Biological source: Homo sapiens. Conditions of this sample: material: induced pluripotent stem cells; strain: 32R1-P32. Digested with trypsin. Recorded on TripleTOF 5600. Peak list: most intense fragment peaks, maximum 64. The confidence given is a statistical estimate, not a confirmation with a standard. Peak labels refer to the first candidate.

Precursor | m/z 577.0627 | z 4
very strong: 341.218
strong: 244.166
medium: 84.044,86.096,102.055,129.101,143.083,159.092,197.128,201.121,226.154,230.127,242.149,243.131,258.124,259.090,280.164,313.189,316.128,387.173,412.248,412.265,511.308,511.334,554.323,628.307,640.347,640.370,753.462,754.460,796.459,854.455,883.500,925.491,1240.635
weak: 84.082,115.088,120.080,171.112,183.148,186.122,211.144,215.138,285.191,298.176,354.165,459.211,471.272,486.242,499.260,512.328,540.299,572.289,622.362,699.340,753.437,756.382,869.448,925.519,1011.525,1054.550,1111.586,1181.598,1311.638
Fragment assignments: 244.166 = y2 +PK, 341.218 = y3 +P, 171.112 = y3++, 412.248 = y4 +A, 640.370 = y6 +EV, 753.462 = y7 +I, 1011.525 = y9 +EE, 143.083 = b2 +AA, 242.149 = b3 +V, 313.189 = b4 +A, 499.260 = b5 +W, 628.307 = b6 +E, 699.340 = b7 +A, 756.382 = b8 +G, 129.101 = y1-H2O, 226.154 = y2-H2O, 622.362 = y6-H2O, 115.088 = a2, 285.191 = a4, 471.272 = a5, 183.148 = internal PL-CO, 186.122 = internal GK, 201.121 = internal LS, 211.144 = internal PL, 215.138 = internal IE-CO, 230.127 = internal AW-CO, 243.131 = internal IE, 258.124 = internal AW, 259.090 = internal EE, 280.164 = internal PLS-H2O, 298.176 = internal PLS, 316.128 = internal WE, 459.211 = internal SIEE, 540.299 = internal PLSIE, 84.044 = immonium E-H2O, 84.082 = immonium K-NH3, 86.096 = immonium L/I, 102.055 = immonium E, 159.092 = immonium W
Call: AAVAWEAGKPLSIEEIEVAPPK (confidence 0.99)
Modified residues: none | Molecular formula: C106H169N25O32 | Share of listed intensity explained: 73% | Bonds covered: 13 of 21 | Species: Homo sapiens | Observed mass: 2304.222 Da | Order not shown by the fragments: K9-I13, E17-V18, P21-K22